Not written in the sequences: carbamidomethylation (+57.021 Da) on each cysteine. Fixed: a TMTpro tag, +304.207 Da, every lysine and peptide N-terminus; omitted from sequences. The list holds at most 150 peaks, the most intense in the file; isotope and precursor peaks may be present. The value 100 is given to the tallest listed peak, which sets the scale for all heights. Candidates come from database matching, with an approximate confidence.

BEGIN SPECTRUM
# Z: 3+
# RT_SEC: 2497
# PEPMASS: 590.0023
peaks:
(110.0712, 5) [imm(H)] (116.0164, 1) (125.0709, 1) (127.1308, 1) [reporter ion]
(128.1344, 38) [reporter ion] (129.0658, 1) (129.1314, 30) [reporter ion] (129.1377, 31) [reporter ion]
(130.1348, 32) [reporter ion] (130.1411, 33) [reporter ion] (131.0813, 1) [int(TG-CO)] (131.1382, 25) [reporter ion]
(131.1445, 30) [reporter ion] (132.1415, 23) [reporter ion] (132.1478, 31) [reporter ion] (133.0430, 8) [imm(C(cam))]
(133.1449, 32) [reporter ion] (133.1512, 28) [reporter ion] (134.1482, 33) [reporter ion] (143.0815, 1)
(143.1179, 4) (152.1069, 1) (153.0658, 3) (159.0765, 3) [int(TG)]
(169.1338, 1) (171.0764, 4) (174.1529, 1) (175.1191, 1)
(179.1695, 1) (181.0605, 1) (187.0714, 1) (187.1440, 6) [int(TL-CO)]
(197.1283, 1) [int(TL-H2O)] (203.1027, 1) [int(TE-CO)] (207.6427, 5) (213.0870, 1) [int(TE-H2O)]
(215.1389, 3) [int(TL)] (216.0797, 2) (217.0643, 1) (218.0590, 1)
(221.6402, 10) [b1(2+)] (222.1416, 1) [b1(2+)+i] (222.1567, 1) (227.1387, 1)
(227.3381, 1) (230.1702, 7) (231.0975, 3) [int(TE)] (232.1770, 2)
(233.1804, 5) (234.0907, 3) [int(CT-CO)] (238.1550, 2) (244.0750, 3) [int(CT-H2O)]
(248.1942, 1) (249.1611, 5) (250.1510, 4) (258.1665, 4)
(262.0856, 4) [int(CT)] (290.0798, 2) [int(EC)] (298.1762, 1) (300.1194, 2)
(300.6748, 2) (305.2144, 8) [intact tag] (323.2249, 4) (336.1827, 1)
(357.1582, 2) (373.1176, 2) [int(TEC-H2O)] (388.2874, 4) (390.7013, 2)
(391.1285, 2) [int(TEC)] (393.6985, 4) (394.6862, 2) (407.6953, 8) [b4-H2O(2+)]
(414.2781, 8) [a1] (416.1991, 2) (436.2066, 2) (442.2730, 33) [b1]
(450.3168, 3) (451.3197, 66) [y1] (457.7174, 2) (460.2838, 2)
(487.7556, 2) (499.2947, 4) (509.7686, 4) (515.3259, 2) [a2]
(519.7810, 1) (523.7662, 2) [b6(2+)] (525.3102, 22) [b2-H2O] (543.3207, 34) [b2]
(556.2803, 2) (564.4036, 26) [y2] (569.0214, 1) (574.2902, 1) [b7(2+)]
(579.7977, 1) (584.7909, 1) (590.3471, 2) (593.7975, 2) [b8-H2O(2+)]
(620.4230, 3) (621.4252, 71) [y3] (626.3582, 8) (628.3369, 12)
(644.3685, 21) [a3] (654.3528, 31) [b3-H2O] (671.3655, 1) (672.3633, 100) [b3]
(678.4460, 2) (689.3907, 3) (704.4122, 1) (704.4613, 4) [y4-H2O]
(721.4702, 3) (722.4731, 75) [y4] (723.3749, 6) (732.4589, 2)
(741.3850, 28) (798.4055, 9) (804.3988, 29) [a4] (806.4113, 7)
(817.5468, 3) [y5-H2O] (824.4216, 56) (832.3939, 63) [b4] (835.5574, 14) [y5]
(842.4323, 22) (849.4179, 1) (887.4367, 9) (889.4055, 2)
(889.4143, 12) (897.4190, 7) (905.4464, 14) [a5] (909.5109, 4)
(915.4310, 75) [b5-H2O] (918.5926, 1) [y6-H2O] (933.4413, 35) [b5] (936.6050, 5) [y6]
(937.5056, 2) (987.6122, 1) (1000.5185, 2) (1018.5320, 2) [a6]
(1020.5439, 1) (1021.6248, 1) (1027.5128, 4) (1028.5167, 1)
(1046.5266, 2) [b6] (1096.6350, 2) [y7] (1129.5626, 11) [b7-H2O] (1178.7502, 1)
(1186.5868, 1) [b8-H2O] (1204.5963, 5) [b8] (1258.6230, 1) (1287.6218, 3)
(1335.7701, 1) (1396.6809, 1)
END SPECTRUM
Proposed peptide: HTECTLTGLK
Match confidence: 0.99
PTMs: only the fixed ones; Mass error: +0.3 ppm; Intensity explained: 78%; Bond coverage: 9 of 9; Taxon: Rattus norvegicus; Observed mass: 1766.985 Da; Residues whose order the peaks leave open: none

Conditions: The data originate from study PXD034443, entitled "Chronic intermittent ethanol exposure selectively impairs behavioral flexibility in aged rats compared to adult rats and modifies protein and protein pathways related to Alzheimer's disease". Species of origin: Rattus norvegicus. Digestion: trypsin. The data come from Q Exactive HF.